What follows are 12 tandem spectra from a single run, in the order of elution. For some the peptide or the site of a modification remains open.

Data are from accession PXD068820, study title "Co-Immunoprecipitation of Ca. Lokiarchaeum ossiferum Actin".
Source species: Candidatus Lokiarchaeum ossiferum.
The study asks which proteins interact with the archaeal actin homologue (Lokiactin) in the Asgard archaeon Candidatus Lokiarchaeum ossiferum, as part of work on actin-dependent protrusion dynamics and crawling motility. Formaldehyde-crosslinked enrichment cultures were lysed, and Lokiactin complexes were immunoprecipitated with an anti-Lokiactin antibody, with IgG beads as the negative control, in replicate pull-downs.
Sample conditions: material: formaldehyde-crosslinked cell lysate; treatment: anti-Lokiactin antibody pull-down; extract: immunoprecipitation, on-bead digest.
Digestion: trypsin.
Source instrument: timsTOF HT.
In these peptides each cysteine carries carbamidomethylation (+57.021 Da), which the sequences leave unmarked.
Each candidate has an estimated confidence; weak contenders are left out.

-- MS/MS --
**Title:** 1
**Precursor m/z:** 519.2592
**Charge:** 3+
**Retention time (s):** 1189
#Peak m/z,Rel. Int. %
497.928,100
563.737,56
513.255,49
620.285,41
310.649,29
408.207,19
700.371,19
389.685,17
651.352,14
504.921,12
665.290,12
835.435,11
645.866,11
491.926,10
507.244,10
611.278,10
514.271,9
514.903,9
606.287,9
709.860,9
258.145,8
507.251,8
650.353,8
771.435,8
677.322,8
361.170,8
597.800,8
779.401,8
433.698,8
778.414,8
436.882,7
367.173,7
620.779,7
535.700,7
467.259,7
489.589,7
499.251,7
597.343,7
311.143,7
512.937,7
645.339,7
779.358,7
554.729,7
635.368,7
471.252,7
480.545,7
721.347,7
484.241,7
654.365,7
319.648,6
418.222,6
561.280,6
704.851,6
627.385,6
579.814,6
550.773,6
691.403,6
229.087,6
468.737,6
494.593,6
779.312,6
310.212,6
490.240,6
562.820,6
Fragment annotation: [(778.414, "y8"), (835.435, "y9 +G"), (418.222, "y9^2+"), (468.737, "y10^2+ +T"), (709.860, "y14^2+"), (408.207, "b3 +HRN"), (620.285, "b5 +PD"), (310.649, "b5^2+"), (721.347, "b6 +T"), (361.170, "b6^2+"), (389.685, "b7^2+ +G"), (563.737, "b11^2+"), (627.385, "y7-64"), (771.435, "y9-64"), (554.729, "b11-18^2+"), (611.278, "b12-18^2+"), (497.928, "parent-64^3+"), (513.255, "parent-18^3+")]
Best candidate: HRNPDTGSGGM[Oxidation]LLGK [highly likely]
Precursor mass error: -1.0 ppm
Protein's organism: Candidatus Lokiarchaeum
Order not shown by the fragments: R2-N3, P4-D5, S8-M11, L12-K15

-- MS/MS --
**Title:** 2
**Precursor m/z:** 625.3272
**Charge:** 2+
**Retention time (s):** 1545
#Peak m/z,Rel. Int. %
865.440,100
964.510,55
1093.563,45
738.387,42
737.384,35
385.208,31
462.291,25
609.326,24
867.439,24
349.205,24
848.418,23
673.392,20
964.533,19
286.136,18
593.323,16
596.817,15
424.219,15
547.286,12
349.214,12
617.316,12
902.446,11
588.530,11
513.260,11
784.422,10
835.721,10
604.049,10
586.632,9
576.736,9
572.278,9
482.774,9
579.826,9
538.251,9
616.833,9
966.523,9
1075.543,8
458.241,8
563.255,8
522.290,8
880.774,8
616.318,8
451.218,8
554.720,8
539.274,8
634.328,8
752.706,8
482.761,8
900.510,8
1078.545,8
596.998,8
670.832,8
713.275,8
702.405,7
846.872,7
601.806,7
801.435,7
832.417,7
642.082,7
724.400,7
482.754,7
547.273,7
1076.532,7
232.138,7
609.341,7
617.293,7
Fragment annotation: [(349.205, "y3 +TTK"), (462.291, "y4 +I"), (609.326, "y5 +M[Oxidation]"), (737.384, "y6 +Q"), (865.440, "y7 +Q"), (964.510, "y8 +V"), (482.761, "y8^2+"), (1093.563, "y9 +E"), (547.286, "y9^2+"), (596.817, "y10^2+ +V"), (286.136, "b3 +GVE"), (385.208, "b4 +V"), (513.260, "b5 +Q"), (848.418, "y7-17"), (424.219, "y7-18^2+"), (900.510, "y8-64"), (1075.543, "y9-18"), (1076.532, "y9-17"), (593.323, "parent-64^2+"), (616.318, "parent-18^2+")]
Best candidate: GVEVQQM[Oxidation]ITTK [almost certain]
Precursor mass error: +1.2 ppm
Protein's organism: Candidatus Lokiarchaeum
Order not shown by the fragments: T9-K11

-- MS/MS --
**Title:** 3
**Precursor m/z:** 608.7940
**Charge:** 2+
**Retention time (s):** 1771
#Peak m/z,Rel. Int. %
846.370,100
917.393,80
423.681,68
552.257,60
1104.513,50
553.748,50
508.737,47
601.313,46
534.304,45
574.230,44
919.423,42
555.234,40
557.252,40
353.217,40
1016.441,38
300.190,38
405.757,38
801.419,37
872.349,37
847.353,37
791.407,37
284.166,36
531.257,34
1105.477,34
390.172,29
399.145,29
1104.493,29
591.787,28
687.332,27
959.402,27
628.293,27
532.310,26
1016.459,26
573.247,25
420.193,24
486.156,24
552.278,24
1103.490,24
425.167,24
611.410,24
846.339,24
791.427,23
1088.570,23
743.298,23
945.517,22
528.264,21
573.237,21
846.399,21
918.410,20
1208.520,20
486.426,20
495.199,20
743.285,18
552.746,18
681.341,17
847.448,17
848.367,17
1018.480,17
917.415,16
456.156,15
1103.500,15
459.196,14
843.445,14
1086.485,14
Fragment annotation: [(284.166, "y2 +HK"), (573.247, "y4 +EC"), (846.370, "y6 +CL"), (423.681, "y6^2+"), (917.393, "y7 +A"), (459.196, "y7^2+"), (1016.459, "y8 +V"), (508.737, "y8^2+"), (1103.500, "y9 +S"), (552.257, "y9^2+"), (300.190, "b3 +ISV"), (531.257, "b5 +AC"), (555.234, "y4-18"), (1086.485, "y9-17"), (353.217, "b4-18")]
Best candidate: ISVACLECHK [almost certain]
Precursor mass error: -0.5 ppm
Protein's organism: Candidatus Lokiarchaeum
Order not shown by the fragments: E7-C8, H9-K10

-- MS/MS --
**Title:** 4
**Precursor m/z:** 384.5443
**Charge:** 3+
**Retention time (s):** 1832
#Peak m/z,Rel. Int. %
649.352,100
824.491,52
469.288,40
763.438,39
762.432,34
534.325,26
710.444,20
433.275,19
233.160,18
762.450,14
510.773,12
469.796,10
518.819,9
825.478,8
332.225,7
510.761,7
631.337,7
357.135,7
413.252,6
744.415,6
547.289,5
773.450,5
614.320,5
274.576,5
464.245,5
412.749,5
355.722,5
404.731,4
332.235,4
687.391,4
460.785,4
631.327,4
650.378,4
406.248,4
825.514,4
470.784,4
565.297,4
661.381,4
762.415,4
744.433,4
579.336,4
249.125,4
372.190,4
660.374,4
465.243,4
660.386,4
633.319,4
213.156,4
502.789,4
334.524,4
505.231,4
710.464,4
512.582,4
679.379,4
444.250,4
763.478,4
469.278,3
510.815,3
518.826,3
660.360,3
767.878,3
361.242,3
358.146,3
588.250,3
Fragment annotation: [(332.225, "y3 +GKK"), (433.275, "y4 +T"), (534.325, "y5 +T"), (649.352, "y6 +D"), (762.432, "y7 +I"), (631.337, "y6-18"), (744.433, "y7-18"), (510.773, "y9-18^2+"), (372.190, "b3-18"), (505.231, "internal-EFID")]
Best candidate: IEFIDTTGKK [almost certain]
Precursor mass error: -10.7 ppm
Protein's organism: Candidatus Lokiarchaeum
Order not shown by the fragments: I1-F3, G8-K10

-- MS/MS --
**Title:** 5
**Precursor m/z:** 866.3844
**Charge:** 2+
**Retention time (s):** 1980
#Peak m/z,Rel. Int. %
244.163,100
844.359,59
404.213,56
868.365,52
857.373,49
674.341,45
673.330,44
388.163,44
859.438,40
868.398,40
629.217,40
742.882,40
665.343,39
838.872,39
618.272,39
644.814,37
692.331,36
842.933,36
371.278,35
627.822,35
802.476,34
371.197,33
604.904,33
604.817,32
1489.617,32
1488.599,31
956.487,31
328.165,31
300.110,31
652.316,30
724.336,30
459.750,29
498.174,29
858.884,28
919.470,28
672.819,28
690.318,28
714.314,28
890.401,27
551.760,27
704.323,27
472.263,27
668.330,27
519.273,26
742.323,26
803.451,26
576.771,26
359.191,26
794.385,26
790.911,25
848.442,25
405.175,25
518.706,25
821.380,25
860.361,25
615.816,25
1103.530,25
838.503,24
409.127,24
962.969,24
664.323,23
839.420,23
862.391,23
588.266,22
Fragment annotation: [(244.163, "y2 +PK"), (359.191, "y3 +D"), (1103.530, "y9"), (498.174, "b4"), (629.217, "b5 +M"), (1488.599, "b12"), (409.127, "b3-18"), (857.373, "parent-18^2+")]
Best candidate: CEHAMTICQEIDPK [highly likely]
Precursor mass error: +6.7 ppm
Protein's organism: Candidatus Lokiarchaeum
Order not shown by the fragments: C1-A4, T6-I11, P13-K14

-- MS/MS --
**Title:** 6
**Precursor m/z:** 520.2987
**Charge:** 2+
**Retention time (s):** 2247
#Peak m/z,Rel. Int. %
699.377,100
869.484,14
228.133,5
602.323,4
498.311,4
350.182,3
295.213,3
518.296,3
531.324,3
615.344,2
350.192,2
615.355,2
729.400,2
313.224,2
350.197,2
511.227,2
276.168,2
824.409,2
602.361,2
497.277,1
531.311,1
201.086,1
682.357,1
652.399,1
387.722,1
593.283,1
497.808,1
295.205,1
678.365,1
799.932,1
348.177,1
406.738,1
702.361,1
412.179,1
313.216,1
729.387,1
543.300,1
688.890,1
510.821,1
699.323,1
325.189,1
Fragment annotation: [(602.323, "y5"), (699.377, "y6 +P"), (350.192, "y6^2+"), (406.738, "y7^2+ +I"), (869.484, "y8 +G"), (228.133, "b3 +GLG"), (682.357, "y6-17"), (201.086, "internal-AE"), (412.179, "internal-PAEN")]
Best candidate: GLGIPAENIR [highly likely]
Precursor mass error: +0.6 ppm
Protein's organism: Candidatus Lokiarchaeum
Order not shown by the fragments: G1-L2, A6-R10

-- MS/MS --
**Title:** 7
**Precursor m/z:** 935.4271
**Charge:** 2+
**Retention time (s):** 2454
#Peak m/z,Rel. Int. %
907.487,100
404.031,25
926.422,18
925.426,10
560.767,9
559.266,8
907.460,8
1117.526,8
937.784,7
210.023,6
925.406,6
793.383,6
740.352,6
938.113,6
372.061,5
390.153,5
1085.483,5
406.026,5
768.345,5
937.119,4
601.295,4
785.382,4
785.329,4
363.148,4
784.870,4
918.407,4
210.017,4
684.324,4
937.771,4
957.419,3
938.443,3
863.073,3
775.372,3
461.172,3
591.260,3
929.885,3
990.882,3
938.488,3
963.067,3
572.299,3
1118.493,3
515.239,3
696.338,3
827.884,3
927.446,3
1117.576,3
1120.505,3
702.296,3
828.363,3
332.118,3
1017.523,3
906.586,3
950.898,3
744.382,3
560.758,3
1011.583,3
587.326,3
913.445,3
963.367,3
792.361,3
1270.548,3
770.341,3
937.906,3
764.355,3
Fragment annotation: [(785.329, "y6"), (957.419, "y8 +AT"), (1085.483, "y10 +GA"), (1270.548, "y12 +NA"), (827.884, "y16^2+"), (785.382, "b9"), (913.445, "b11 +GA"), (775.372, "y15-18^2+"), (696.338, "b8-18"), (768.345, "b9-17"), (926.422, "parent-18^2+")]
Best candidate: AGSSSPLNAGAATCMLM[Oxidation]SK [about even]; or AGSSSPLNAGAATCM[Oxidation]LMSK [less likely]
These differ only in where the modification sits.
Protein's organism: Candidatus Lokiarchaeum

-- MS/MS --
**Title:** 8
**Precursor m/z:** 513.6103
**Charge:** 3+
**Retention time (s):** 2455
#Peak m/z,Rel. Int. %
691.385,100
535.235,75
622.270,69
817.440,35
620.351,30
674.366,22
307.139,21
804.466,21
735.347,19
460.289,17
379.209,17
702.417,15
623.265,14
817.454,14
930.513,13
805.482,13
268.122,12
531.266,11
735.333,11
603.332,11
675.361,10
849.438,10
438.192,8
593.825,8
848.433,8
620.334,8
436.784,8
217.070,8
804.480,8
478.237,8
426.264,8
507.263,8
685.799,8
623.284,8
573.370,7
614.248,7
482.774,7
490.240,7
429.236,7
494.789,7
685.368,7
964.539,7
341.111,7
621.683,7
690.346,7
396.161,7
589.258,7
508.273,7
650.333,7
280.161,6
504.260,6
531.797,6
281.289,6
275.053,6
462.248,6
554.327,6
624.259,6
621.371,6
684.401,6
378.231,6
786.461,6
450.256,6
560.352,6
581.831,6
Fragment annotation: [(307.139, "y2 +CK"), (438.192, "y3 +M"), (535.235, "y4 +P"), (268.122, "y4^2+"), (622.270, "y5 +S"), (735.347, "y6 +I"), (848.433, "y7 +L"), (379.209, "b3 +QIH"), (507.263, "b4 +Q"), (620.351, "b5 +I"), (691.385, "b6 +A"), (804.466, "b7 +L"), (508.273, "y9-17^2+"), (490.240, "b4-17"), (603.332, "b5-17"), (674.366, "b6-17"), (786.461, "b7-18")]
Best candidate: QIHQIALISPMCK [almost certain]
Precursor mass error: -1.2 ppm
Protein's organism: Candidatus Lokiarchaeum
Order not shown by the fragments: Q1-H3, C12-K13

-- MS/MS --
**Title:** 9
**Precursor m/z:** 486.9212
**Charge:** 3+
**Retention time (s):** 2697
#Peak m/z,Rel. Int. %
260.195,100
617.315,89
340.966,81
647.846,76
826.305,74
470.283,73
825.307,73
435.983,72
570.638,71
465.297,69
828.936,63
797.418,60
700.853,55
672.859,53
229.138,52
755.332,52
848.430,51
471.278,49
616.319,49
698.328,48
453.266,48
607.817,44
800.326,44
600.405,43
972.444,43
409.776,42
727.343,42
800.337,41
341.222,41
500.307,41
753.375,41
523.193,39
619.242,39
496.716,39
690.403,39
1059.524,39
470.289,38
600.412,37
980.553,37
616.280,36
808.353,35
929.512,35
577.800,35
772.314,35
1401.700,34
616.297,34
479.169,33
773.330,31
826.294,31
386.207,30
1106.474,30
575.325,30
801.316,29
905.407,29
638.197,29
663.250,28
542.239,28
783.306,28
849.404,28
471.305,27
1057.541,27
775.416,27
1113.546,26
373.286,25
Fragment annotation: [(260.195, "y2 +LK"), (373.286, "y3 +L"), (600.405, "y5 +LN"), (616.319, "y10^2+"), (672.859, "y11^2+ +L"), (972.444, "b8"), (470.289, "y4-17"), (607.817, "y10-17^2+")]
Best candidate: NLSHEDYLNLLK [highly likely]
Precursor mass error: -6.6 ppm
Protein's organism: Candidatus Lokiarchaeum
Order not shown by the fragments: S3-Y7, L11-K12

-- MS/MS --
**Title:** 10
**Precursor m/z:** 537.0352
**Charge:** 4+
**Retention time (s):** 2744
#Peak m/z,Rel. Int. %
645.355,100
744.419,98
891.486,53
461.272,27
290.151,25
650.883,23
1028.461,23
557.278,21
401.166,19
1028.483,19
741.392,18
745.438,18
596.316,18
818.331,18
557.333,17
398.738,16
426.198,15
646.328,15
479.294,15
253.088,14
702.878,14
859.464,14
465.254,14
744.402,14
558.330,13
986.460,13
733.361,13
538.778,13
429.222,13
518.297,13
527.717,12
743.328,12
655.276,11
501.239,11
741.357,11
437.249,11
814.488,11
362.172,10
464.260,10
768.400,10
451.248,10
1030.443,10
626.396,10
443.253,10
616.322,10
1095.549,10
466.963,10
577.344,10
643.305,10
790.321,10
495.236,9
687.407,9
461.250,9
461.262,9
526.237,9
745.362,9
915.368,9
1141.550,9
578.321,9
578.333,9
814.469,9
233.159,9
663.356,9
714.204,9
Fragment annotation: [(461.272, "y4"), (558.330, "y5 +P"), (645.355, "y6 +S"), (744.419, "y7 +V"), (891.486, "y8 +F"), (702.878, "y13^2+"), (465.254, "b4"), (578.333, "b5 +I"), (741.392, "b6 +Y"), (1028.461, "b9 +DGD"), (1141.550, "b10 +I"), (443.253, "y4-18"), (437.249, "y8-18^2+"), (401.166, "internal-DGDI")]
Best candidate: IVHDIYDGDIIFVSPEGKK [almost certain]
Precursor mass error: -1.7 ppm
Protein's organism: Candidatus Lokiarchaeum
Order not shown by the fragments: I1-D4, D7-D9, E16-K19

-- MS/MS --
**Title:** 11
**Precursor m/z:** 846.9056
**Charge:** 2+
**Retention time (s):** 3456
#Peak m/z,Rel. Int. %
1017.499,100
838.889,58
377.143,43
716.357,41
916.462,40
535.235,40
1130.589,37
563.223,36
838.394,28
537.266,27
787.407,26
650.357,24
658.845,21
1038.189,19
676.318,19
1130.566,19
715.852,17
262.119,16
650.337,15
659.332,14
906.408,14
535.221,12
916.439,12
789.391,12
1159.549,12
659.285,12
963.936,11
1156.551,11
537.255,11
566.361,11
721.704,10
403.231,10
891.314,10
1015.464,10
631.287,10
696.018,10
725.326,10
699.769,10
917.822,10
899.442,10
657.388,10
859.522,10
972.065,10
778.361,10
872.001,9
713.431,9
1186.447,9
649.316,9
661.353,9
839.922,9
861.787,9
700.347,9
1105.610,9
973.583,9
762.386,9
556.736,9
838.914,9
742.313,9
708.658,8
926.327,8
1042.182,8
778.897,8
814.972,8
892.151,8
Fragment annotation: [(537.266, "y4"), (650.357, "y5 +I"), (787.407, "y6 +H"), (916.462, "y7 +E"), (1017.499, "y8 +T"), (1130.589, "y9 +L"), (658.845, "y10^2+ +W"), (715.852, "y11^2+ +N"), (789.391, "y12^2+ +F"), (377.143, "b3 +DFN"), (563.223, "b4 +W"), (676.318, "b5 +L"), (906.408, "b7 +TE"), (1156.551, "b9 +HI"), (899.442, "y7-17"), (659.285, "b5-17"), (535.235, "a4"), (838.394, "parent-17^2+"), (262.119, "internal-FN")]
Best candidate: DFNWLTEHIENFK [almost certain]
Precursor mass error: +1.3 ppm
Protein's organism: Candidatus Lokiarchaeum
Order not shown by the fragments: E10-K13

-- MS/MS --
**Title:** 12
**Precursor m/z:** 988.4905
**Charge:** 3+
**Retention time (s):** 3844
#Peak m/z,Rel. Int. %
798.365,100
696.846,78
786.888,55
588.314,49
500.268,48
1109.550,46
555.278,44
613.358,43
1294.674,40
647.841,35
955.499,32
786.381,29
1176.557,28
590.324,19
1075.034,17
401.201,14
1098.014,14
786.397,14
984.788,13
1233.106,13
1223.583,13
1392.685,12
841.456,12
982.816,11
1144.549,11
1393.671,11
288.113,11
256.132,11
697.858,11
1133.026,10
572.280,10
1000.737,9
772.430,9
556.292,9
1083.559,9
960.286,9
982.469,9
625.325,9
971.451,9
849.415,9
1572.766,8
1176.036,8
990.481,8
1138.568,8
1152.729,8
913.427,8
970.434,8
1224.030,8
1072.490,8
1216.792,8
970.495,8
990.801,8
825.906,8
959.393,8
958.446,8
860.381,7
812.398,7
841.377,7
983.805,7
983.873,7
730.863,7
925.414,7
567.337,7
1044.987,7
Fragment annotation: [(798.365, "y6"), (1109.550, "y9 +PTI"), (555.278, "y9^2+"), (1392.685, "y11 +PW"), (696.846, "y11^2+"), (1176.036, "y20^2+"), (401.201, "b4"), (500.268, "b5 +V"), (613.358, "b6 +I"), (1223.583, "y21-18^2+"), (982.469, "parent-18^3+"), (982.816, "parent-17^3+")]
Best candidate: TDALVISAQNDVENTPWPTIPFDYEK [about even]